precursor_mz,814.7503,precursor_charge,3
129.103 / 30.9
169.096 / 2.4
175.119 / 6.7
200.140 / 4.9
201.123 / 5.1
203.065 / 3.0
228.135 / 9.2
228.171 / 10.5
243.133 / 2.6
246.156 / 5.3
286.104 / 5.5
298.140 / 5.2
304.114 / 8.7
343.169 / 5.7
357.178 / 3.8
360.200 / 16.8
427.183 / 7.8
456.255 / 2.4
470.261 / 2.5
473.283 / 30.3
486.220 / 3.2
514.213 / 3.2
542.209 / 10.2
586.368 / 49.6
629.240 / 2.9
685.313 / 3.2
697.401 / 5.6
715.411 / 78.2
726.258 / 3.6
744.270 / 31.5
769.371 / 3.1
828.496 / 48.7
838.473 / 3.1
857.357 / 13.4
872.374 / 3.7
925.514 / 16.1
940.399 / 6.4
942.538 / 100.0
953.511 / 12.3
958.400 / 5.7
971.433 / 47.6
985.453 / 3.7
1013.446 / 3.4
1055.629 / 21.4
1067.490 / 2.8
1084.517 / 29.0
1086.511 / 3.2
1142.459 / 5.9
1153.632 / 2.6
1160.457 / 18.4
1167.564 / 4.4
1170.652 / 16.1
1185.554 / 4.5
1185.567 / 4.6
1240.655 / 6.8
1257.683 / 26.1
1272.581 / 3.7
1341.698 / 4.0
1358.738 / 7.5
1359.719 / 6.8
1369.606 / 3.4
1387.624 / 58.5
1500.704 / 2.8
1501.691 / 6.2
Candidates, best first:
  VKPAEEDSDITSDINLELLNAR | probable, 95%
Mods: none; Elemental formula: C103H172N28O40; Mass error: +0.2 ppm; Backbone bonds with an ion: 15 of 21; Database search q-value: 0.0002; Order not fixed by the main ion series: V1-K2, P3-D7, S8-D9
Ions assigned: 175.12 y1 +R | 246.16 y2 +A | 360.20 y3 +N | 473.28 y4 +L | 586.37 y5 +L | 715.41 y6 +E | 828.50 y7 +L | 942.54 y8 +N | 1055.63 y9 +I | 1170.65 y10 +D | 1257.68 y11 +S | 1358.74 y12 +T | 228.17 b2 +VK | 769.37 b7 | 971.43 b9 +SD | 486.22 b9²⁺ | 1084.52 b10 +I | 1185.57 b11 +T | 1387.62 b13 +SD | 1500.70 b14 +I | 343.17 y3-NH3 | 456.26 y4-NH3 | 697.40 y6-H2O | 925.51 y8-NH3 | 1153.63 y10-NH3 | 1240.66 y11-NH3 | 1341.70 y12-NH3 | 1067.49 b10-NH3 | 1167.56 b11-H2O | 1369.61 b13-H2O | 685.31 b13-H2O²⁺ | 169.10 internal-PA | 200.14 internal-IN-CO | 203.07 internal-DS | 228.14 internal-IN | 243.13 internal-LE | 286.10 internal-TSD-H2O | 298.14 internal-PAE | 304.11 internal-TSD | 357.18 internal-NLE | 427.18 internal-PAEE | 470.26 internal-INLE | 542.21 internal-PAEED | 629.24 internal-PAEEDS

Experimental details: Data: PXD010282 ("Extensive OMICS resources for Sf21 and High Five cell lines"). The study's record names Spodoptera frugiperda and Trichoplusia ni. Conditions of this sample: strain: High Five; material: cells; extract: tryptic peptides, high pH reversed-phase prefractionated; method: MaxQuant Andromeda peak list, HCD FTMS. The proteins had been digested by trypsin. The peak lists were processed by MaxQuant, which moves fragments of known charge to their 1+ m/z.